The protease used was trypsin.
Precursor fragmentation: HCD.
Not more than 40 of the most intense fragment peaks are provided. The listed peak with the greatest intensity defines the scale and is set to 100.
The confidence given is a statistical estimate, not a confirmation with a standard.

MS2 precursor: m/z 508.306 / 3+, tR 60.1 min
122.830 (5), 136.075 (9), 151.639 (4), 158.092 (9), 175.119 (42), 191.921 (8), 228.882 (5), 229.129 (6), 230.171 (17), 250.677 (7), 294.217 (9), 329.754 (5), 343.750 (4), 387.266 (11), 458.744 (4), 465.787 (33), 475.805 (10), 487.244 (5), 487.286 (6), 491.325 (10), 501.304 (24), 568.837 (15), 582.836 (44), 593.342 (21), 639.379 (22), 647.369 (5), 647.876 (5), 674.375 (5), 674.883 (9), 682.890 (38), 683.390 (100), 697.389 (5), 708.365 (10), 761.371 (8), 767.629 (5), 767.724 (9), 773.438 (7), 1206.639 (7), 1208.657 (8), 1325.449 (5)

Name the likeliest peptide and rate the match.
(+229.16)-K(+229.16)VEDAYLAR
Posterior probability: 99%

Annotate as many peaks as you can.
136.075 imm(Y) | 158.092 y1-NH3 | 175.119 y1 | 229.129 y2-NH3 | 230.171 intact tag | 294.217 b1++ | 343.750 b2++ | 465.787 b4++ | 501.304 b5++ | 582.836 b6++ | 593.342 y5 | 639.379 b7++ | 708.365 y6